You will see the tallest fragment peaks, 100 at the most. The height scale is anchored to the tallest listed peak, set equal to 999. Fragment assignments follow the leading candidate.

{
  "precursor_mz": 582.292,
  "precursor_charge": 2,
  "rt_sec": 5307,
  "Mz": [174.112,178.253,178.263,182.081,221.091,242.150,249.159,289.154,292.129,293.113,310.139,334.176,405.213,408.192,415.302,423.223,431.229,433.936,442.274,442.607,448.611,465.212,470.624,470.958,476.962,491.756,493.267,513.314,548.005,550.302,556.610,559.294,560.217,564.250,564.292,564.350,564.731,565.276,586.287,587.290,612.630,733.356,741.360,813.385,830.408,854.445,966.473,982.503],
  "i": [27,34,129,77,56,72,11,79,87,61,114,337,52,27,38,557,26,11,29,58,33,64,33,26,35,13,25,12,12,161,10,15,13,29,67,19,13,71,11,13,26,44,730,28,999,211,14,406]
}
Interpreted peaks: 182.081 y1 +Y; 310.139 y2 +Q; 423.223 y3 +L; 586.287 y4 +Y; 733.356 y5 +F; 830.408 y6 +P; 221.091 b2 +YG; 334.176 b3 +I; 431.229 b4 +P; 741.360 b6 +FY; 854.445 b7 +L; 982.503 b8 +Q; 292.129 y2-H2O; 293.113 y2-NH3; 405.213 y3-H2O; 813.385 y6-NH3; 242.150 internal LQ; 408.192 internal PFY
Plausible peptides: {"YGIPFYLQY": "secure"}
PTMs: none | Molecular formula: C60H78N10O14 | Cleavages seen: 7 of 8 | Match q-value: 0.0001 | From protein: N-alpha-acetyltransferase 20 (NAA20, P61599) | Residues: 27-35 | Measured neutral mass: 1162.569 Da | Order not fixed by the main ion series: Y1-G2

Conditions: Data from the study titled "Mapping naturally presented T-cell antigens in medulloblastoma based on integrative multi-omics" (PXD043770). Sample species: Homo sapiens. Sample preparation did not include digestion with a protease. Spectra from Orbitrap Fusion Lumos, fragmentation method CID.